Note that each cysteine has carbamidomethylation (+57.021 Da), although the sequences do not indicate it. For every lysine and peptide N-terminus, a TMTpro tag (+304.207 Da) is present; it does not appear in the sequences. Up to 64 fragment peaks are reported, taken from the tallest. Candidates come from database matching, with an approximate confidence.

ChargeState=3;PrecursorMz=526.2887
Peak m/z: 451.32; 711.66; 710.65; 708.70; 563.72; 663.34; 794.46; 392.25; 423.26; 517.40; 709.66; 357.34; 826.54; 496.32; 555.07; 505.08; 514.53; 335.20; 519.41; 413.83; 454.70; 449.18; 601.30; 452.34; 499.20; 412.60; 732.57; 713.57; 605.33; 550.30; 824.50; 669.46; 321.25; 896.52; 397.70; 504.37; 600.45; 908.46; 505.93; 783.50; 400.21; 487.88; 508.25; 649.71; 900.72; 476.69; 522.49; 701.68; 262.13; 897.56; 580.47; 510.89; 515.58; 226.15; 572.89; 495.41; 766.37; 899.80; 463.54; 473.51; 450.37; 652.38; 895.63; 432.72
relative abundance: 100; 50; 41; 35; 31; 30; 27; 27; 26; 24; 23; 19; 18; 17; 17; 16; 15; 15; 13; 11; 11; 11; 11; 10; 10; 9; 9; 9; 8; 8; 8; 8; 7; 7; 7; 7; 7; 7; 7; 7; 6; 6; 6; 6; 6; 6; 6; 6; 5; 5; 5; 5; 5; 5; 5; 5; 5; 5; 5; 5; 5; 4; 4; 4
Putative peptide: MNLMNM(+15.99)AK
Est. probability: 98%
Modified residues: oxidation on M6
Elemental formula: C54[13C]14H119N13[15N]4O18S3
Explained intensity: 41%
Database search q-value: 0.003
Measured neutral mass: 1575.844 Da
Ion assignments:
* 335.20 = y3++
* 392.25 = y4++
* 397.70 = b4++
* 451.32 = y1+
* 452.34 = y1+ isotope
* 454.70 = b5++
* 504.37 = y2-H2O+
* 514.53 = y6++
* 519.41 = b6-H2O++
* 550.30 = b2+
* 555.07 = b7-H2O++
* 563.72 = b7++
* 652.38 = y3-NH3+
* 663.34 = b3+
* 669.46 = y3+
* 783.50 = y4+
* 794.46 = b4+
* 908.46 = b5+

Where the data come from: In terms of species, the sample is from Homo sapiens. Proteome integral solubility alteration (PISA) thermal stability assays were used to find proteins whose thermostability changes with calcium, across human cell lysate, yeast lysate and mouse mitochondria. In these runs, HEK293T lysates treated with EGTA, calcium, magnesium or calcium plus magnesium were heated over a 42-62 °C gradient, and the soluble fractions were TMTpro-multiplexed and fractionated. Digested with trypsin. Fragmentation was carried out by CID, with Orbitrap Eclipse as the instrument. Fragments were measured at unit resolution, so match them within 0.5 m/z.